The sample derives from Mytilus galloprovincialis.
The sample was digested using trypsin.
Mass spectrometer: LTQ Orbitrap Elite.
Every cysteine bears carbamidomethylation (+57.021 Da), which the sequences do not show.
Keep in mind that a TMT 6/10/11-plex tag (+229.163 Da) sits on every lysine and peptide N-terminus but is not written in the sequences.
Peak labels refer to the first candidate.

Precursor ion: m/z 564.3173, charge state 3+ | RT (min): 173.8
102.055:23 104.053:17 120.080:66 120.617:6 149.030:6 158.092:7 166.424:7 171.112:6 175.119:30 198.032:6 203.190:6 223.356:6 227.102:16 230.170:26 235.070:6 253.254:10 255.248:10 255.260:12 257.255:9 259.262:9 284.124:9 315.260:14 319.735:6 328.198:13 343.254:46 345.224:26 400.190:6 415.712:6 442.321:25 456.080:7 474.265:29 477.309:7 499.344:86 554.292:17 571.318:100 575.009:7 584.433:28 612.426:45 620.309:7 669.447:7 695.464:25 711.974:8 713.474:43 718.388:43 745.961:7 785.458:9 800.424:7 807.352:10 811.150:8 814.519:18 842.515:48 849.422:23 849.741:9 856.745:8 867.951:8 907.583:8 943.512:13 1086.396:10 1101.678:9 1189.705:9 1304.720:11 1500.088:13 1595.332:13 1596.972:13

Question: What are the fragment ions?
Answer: 102.055 [immonium E], 104.053 [immonium M], 120.080 [immonium F], 158.092 [y1-NH3], 171.112 [int GL], 175.119 [y1], 227.102 [int PE], 230.170 [whole tag], 284.124 [int PEG], 315.260 [a1], 328.198 [y3-NH3], 343.254 [b1], 345.224 [y3], 442.321 [b2], 474.265 [y4], 499.344 [b3], 554.292 [y5-NH3], 571.318 [y5], 584.433 [a4], 612.426 [b4], 695.464 [b5-H2O], 713.474 [b5], 718.388 [y6], 814.519 [a6], 842.515 [b6], 849.422 [y7]

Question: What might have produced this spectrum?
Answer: LVGLTEMFPEGLR
Conf.: 99%

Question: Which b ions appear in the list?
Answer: b1, b2, b3, b4, b5 and b6.